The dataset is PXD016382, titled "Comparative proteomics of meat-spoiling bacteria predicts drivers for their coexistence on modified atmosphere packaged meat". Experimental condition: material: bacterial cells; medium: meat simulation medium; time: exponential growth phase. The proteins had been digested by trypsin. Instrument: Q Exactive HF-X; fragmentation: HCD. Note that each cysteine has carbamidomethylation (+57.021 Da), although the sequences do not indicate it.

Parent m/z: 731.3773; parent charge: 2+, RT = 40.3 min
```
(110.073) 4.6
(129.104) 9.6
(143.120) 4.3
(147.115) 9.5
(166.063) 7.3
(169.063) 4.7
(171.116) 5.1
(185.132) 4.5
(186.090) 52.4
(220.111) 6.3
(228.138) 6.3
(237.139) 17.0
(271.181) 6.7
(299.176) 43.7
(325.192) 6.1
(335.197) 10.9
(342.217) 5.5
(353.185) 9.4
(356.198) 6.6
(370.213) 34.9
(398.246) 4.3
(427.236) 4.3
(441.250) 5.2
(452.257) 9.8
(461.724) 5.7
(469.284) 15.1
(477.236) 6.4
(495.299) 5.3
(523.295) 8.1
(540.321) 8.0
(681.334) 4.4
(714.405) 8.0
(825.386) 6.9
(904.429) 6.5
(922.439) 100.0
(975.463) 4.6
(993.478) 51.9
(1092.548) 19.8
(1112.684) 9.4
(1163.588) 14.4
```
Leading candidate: ANIAVAPGSGFGSEGK, probable
Mods: none
Matched intensity: 85%
Bond coverage: 9 of 15
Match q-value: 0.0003
Organism: Brochothrix thermosphacta
Neutral mass: 1460.740 Da
What each peak is:
922.439: y10
186.090: b2
993.478: y11
299.176: b3
370.213: b4
1092.548: y12
469.284: b5
1163.588: y13
452.257: b5-NH3
129.104: y1-H2O
147.115: y1
353.185: b4-NH3
523.295: b6-NH3
540.321: b6
825.386: y9
271.181: a3
904.429: y10-H2O
477.236: y5
228.138: internal NI
325.192: internal VAPG
461.724: y10(2+)
342.217: a4
171.116: internal AV
169.063: b2-NH3
975.463: y11-H2O
185.132: internal IA
681.334: y7
143.120: internal AV-CO
398.246: internal NIAV